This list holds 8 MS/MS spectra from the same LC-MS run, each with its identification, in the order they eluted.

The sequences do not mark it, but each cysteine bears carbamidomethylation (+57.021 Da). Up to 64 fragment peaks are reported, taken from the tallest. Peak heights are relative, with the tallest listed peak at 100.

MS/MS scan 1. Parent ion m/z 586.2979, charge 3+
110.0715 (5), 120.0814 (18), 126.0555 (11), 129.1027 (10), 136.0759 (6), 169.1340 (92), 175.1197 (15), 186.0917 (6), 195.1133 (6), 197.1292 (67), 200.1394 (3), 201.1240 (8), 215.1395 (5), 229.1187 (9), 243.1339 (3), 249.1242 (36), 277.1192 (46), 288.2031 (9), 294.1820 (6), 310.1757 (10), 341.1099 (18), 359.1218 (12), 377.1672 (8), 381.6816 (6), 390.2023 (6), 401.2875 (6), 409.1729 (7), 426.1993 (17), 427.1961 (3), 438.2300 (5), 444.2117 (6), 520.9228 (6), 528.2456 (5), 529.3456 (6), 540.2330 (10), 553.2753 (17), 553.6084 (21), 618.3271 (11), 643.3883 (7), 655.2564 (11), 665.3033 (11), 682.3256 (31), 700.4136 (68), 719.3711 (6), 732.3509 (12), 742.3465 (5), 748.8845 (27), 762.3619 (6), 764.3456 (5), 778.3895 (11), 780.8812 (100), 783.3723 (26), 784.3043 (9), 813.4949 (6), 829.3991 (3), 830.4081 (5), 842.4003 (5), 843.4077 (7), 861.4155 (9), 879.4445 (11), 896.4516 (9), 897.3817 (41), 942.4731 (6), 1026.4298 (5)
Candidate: VPPPGFEHITPM[Oxidation]QYK - 0.99
Species: Homo sapiens
Observed mass: 1755.872 Da
Explained peaks:
310.1757: y2 +YK
438.2300: y3 +Q
682.3256: y5 +PM[Oxidation]
783.3723: y6 +T
896.4516: y7 +I
732.3509: y12^2+
780.8812: y13^2+ +P
520.9228: y13^3+
829.3991: y14^2+ +P
553.2753: y14^3+
197.1292: b2 +VP
294.1820: b3 +P
861.4155: b8
129.1027: y1-H2O
618.3271: y5-CH4SO
665.3033: y5-NH3
719.3711: y6-CH4SO
879.4445: y7-NH3
748.8845: y13-CH4SO^2+
843.4077: b8-H2O
169.1340: a2
195.1133: int. PP
215.1395: int. IT
249.1242: int. FE-CO
277.1192: int. FE
528.2456: int. PPGFE
110.0715: immonium H
120.0814: immonium F
136.0759: immonium Y
553.6084: y14^3+ 13C

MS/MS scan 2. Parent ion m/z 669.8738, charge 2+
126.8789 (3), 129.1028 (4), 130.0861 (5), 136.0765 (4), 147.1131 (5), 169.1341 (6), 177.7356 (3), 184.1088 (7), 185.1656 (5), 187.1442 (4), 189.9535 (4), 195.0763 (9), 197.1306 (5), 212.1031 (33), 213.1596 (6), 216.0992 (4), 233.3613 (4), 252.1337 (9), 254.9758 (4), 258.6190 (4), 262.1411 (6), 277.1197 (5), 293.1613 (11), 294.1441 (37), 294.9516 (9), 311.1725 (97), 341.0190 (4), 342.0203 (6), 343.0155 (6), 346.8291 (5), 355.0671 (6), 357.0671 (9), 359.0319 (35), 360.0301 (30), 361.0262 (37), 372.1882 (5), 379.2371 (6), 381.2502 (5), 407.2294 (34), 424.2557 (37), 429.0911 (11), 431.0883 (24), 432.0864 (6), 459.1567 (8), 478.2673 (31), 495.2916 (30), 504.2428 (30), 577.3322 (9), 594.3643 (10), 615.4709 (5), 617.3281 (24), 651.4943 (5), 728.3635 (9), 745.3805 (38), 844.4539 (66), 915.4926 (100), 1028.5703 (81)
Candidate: NPVLAVQINQDK - 0.99
Species: Homo sapiens
Observed mass: 1337.733 Da
Explained peaks:
147.1131: y1 +K
262.1411: y2 +D
504.2428: y4 +NQ
617.3281: y5 +I
745.3805: y6 +Q
844.4539: y7 +V
915.4926: y8 +A
1028.5703: y9 +L
212.1031: b2 +NP
311.1725: b3 +V
424.2557: b4 +L
495.2916: b5 +A
594.3643: b6 +V
129.1028: y1-H2O
130.0861: y1-NH3
372.1882: y3-H2O
728.3635: y6-NH3
195.0763: b2-NH3
293.1613: b3-H2O
294.1441: b3-NH3
407.2294: b4-NH3
478.2673: b5-NH3
577.3322: b6-NH3
184.1088: a2
169.1341: int. PV-CO
185.1656: int. VL-CO
197.1306: int. PV
213.1596: int. VL
381.2502: int. PVLA

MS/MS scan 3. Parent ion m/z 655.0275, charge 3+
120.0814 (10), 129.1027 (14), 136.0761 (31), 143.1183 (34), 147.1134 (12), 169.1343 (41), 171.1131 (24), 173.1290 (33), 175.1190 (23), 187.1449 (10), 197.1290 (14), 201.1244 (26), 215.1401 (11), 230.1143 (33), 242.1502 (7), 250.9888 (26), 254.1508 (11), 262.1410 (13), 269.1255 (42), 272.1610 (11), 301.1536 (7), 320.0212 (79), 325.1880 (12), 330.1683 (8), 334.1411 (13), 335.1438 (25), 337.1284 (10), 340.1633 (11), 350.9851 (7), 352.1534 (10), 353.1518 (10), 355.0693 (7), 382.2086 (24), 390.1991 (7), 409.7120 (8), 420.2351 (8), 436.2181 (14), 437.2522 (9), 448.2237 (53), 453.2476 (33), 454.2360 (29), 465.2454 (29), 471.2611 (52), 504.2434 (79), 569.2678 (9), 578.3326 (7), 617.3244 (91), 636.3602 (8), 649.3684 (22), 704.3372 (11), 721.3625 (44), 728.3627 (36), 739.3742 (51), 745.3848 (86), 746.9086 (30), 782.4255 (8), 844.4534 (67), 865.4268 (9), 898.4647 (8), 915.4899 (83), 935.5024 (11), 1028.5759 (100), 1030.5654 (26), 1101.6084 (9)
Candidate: GLTQAPGNPVLAVQINQDK - 0.99
Species: Homo sapiens
Observed mass: 1962.061 Da
Explained peaks:
147.1134: y1 +K
262.1410: y2 +D
390.1991: y3 +Q
504.2434: y4 +N
617.3244: y5 +I
745.3848: y6 +Q
844.4534: y7 +V
915.4899: y8 +A
1028.5759: y9 +L
746.9086: y14^2+
782.4255: y15^2+ +A
171.1131: b2 +GL
272.1610: b3 +T
471.2611: b5 +QA
739.3742: b8 +PGN
935.5024: b10 +PV
129.1027: y1-H2O
728.3627: y6-NH3
898.4647: y8-NH3
254.1508: b3-H2O
382.2086: b4-H2O
453.2476: b5-H2O
454.2360: b5-NH3
721.3625: b8-H2O
1030.5654: b11-H2O
1101.6084: b12-H2O
143.1183: a2
169.1343: int. PV-CO
187.1449: int. LT-CO
197.1290: int. PV
215.1401: int. LT
230.1143: int. TQ
242.1502: int. QI
269.1255: int. PGN
301.1536: int. TQA
340.1633: int. APGN
465.2454: int. PGNPV
578.3326: int. PGNPVL

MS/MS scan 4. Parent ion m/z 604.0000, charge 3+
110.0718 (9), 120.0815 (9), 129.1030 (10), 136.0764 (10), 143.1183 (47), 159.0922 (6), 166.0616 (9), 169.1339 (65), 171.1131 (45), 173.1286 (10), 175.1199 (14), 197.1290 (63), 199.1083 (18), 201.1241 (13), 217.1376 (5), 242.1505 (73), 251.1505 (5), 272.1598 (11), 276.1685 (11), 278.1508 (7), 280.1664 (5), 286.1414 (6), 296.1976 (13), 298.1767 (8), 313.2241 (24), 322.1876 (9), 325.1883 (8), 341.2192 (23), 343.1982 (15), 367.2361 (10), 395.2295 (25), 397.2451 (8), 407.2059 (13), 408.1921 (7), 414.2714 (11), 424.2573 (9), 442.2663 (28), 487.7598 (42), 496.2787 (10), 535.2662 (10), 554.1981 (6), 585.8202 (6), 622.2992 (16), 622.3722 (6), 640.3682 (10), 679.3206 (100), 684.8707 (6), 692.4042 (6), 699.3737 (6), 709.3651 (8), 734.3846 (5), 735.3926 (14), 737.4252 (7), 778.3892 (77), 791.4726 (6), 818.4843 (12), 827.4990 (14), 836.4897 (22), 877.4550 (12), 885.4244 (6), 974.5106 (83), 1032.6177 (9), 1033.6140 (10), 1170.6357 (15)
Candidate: GLAVTPTPVPVVGSQMTR - 0.99
Species: Homo sapiens
Observed mass: 1808.978 Da
Explained peaks:
175.1199: y1 +R
276.1685: y2 +T
407.2059: y3 +M
535.2662: y4 +Q
622.2992: y5 +S
679.3206: y6 +G
778.3892: y7 +V
877.4550: y8 +V
974.5106: y9 +P
487.7598: y9^2+
1170.6357: y11 +PV
585.8202: y11^2+
684.8707: y13^2+ +PT
735.3926: y14^2+ +T
171.1131: b2 +GL
242.1505: b3 +A
341.2192: b4 +V
442.2663: b5 +T
640.3682: b7 +PT
737.4252: b8 +P
836.4897: b9 +V
1032.6177: b11 +PV
424.2573: b5-H2O
818.4843: b9-H2O
143.1183: a2
313.2241: a4
414.2714: a5
169.1339: int. PV-CO
173.1286: int. VT-CO
197.1290: int. PV
199.1083: int. TP
201.1241: int. VT
272.1598: int. AVT
280.1664: int. VTP-H2O
296.1976: int. VPV
298.1767: int. VTP
343.1982: int. VVGS
395.2295: int. PTPV
1033.6140: b11 13C

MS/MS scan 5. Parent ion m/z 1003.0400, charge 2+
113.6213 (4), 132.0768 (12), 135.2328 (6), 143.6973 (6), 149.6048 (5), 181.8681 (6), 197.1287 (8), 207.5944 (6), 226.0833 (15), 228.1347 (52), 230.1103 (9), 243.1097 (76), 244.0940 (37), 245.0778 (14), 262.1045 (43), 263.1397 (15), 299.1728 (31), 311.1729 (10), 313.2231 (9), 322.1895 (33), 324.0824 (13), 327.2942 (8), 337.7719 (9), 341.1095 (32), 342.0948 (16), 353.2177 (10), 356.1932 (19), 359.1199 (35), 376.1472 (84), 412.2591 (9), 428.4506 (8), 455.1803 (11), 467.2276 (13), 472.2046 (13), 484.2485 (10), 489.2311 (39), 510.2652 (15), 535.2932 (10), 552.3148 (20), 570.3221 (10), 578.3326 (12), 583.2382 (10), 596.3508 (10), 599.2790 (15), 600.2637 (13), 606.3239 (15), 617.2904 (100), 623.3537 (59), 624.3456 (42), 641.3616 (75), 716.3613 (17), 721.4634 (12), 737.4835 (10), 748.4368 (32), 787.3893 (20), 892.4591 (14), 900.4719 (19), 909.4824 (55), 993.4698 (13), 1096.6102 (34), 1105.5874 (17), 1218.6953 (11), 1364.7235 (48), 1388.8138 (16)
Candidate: LGGLTQAPGNPVLAVQINQD - 0.99
Species: Homo sapiens
Observed mass: 2004.065 Da
Explained peaks:
262.1045: y2 +QD
376.1472: y3 +N
489.2311: y4 +I
617.2904: y5 +Q
716.3613: y6 +V
787.3893: y7 +A
900.4719: y8 +L
1096.6102: y10 +PV
1364.7235: y13 +PGN
228.1347: b3 +LGG
570.3221: b6 +LTQ
641.3616: b7 +A
909.4824: b10 +PGN
1105.5874: b12 +PV
1218.6953: b13 +L
1388.8138: b15 +AV
244.0940: y2-H2O
245.0778: y2-NH3
359.1199: y3-NH3
472.2046: y4-NH3
599.2790: y5-H2O
600.2637: y5-NH3
552.3148: b6-H2O
623.3537: b7-H2O
624.3456: b7-NH3
892.4591: b10-NH3
197.1287: int. PV
243.1097: int. NQ
299.1728: int. AVQ
311.1729: int. NPV
356.1932: int. QIN
412.2591: int. LAVQ
578.3326: int. PGNPVL

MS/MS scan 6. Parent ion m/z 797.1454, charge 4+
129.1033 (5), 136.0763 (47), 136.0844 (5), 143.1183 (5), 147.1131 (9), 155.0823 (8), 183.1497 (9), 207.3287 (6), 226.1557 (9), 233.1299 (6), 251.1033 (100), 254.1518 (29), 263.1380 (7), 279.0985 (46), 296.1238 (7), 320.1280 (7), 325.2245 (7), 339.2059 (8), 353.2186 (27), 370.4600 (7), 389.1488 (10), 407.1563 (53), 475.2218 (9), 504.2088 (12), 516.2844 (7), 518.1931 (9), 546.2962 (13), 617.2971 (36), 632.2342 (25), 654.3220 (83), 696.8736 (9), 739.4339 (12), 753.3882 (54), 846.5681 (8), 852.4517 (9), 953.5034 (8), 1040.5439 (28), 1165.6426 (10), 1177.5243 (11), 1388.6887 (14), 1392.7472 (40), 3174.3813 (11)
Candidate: DYQPLPGM[Oxidation]SENPSVYVPGVVSTVVPDSAHK - 0.90
Species: Homo sapiens
Observed mass: 3184.552 Da
Explained peaks:
147.1131: y1 +K
654.3220: y6
753.3882: y7 +V
852.4517: y8 +V
953.5034: y9 +T
1040.5439: y10 +S
1392.7472: y14
696.8736: y14^2+
279.0985: b2 +DY
407.1563: b3 +Q
504.2088: b4 +P
617.2971: b5 +L
129.1033: y1-H2O
389.1488: b3-H2O
251.1033: a2
155.0823: int. PG
254.1518: int. VPG
263.1380: int. VY
353.2186: int. VPGV
518.1931: int. PGM[Oxidation]SE
546.2962: int. PSVYV
632.2342: int. PGM[Oxidation]SEN
136.0763: immonium Y

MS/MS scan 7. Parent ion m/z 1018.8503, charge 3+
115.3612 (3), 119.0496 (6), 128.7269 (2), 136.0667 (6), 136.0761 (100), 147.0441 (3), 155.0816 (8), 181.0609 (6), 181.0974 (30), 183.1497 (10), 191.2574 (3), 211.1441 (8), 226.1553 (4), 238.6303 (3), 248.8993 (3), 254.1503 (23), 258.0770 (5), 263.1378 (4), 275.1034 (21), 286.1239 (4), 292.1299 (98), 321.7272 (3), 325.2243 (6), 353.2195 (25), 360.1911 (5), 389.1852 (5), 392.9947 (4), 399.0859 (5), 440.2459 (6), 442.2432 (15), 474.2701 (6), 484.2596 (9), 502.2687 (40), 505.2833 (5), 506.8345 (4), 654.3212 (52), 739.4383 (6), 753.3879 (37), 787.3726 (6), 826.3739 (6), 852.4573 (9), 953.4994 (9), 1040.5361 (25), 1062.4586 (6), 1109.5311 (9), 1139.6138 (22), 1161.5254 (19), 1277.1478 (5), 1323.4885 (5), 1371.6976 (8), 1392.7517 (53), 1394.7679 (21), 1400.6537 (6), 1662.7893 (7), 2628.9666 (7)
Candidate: YQPLPGMSENPSVYVPGVVSTVVPDSAHK - 0.90
Species: Homo sapiens
Observed mass: 3053.529 Da
Explained peaks:
442.2432: y4
654.3212: y6 +PD
753.3879: y7 +V
852.4573: y8 +V
953.4994: y9 +T
1040.5361: y10 +S
1139.6138: y11 +V
1392.7517: y14 +PGV
1277.1478: y25^2+
292.1299: b2 +YQ
389.1852: b3 +P
502.2687: b4 +L
787.3726: b7 +PGM
1400.6537: b13
1662.7893: b15 +YV
275.1034: b2-NH3
484.2596: b4-H2O
474.2701: a4
155.0816: int. PG
183.1497: int. PL-CO
211.1441: int. PL
254.1503: int. VPG
263.1378: int. VY
286.1239: int. PGM
353.2195: int. VPGV
360.1911: int. YVP
136.0761: immonium Y

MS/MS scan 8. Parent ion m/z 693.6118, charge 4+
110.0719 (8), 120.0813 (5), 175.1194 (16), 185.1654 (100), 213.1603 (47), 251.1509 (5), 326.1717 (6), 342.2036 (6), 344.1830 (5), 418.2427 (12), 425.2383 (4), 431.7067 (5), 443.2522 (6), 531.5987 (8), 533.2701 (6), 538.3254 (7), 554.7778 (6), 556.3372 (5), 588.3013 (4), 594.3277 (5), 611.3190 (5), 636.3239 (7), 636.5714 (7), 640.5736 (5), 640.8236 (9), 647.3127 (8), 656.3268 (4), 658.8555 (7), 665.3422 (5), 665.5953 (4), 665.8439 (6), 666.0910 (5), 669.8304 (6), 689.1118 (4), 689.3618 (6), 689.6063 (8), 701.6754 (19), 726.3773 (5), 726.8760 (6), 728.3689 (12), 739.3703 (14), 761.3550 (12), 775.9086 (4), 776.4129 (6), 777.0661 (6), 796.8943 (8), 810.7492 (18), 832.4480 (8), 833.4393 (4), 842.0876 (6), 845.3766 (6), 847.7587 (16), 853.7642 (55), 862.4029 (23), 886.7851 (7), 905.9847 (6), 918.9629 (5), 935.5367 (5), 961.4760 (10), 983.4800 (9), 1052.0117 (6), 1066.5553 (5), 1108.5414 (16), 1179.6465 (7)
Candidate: LVETLLHEMIHAYLFVTNNDKDR - 0.99
Species: Homo sapiens
Observed mass: 2770.418 Da
Explained peaks:
175.1194: y1 +R
418.2427: y3 +KD
533.2701: y4 +D
647.3127: y5 +N
761.3550: y6 +N
862.4029: y7 +T
431.7067: y7^2+
961.4760: y8 +V
1108.5414: y9 +F
554.7778: y9^2+
611.3190: y10^2+ +L
728.3689: y12^2+ +AY
796.8943: y13^2+ +H
531.5987: y13^3+
918.9629: y15^2+ +MI
983.4800: y16^2+ +E
1052.0117: y17^2+ +H
701.6754: y17^3+
739.3703: y18^3+ +L
777.0661: y19^3+ +L
810.7492: y20^3+ +T
853.7642: y21^3+ +E
640.5736: y21^4+
886.7851: y22^3+ +V
665.3422: y22^4+
213.1603: b2 +LV
342.2036: b3 +E
443.2522: b4 +T
556.3372: b5 +L
1066.5553: b9
1179.6465: b10 +I
658.8555: b11^2+ +H
775.9086: b13^2+ +AY
832.4480: b14^2+ +L
905.9847: b15^2+ +F
845.3766: y7-NH3
425.2383: b4-H2O
538.3254: b5-H2O
185.1654: a2
689.1118: precursor-H2O^4+
689.3618: precursor-NH3^4+
251.1509: int. LH
326.1717: int. ETL-H2O
344.1830: int. ETL
110.0719: immonium H
120.0813: immonium F
640.8236: y21^4+ 13C
665.5953: y22^4+ 13C
665.8439: y22^4+ 13C2
666.0910: y22^4+ 13C3
689.6063: precursor-NH3^4+ 13C
776.4129: b13^2+ 13C

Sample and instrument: Organism(s): Homo sapiens. Note that fragmentation was by HCD.